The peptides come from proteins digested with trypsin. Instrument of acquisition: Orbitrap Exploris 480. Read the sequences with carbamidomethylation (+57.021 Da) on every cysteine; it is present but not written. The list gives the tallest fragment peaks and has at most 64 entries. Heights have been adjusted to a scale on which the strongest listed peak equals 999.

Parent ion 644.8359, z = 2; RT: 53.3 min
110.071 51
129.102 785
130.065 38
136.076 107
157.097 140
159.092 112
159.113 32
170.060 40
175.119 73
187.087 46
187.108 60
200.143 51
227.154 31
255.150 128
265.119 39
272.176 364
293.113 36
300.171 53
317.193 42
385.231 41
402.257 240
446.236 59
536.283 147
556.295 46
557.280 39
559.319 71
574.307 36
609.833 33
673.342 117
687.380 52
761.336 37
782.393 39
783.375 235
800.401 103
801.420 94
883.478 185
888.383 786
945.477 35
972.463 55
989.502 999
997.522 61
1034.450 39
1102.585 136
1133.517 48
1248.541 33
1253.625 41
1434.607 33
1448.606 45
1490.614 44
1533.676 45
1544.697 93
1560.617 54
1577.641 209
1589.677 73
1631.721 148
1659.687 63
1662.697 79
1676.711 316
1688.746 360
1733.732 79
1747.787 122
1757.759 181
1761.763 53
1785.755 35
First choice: WITSNQIEAAR
Match confidence: firm, 99%
Mods: none
Elemental formula: C56H89N17O18
Share of listed intensity explained: 25%
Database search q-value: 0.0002
Peptide ends: one end was not made by the enzyme
Interpreted peaks: y1 = 175.12, y3 = 317.19, y4 = 446.24, y5 = 559.32, y6 = 687.38, y7 = 801.42, y9 = 989.50, y10 = 1102.59, b2 = 300.17, a2 = 272.18, immonium W = 159.09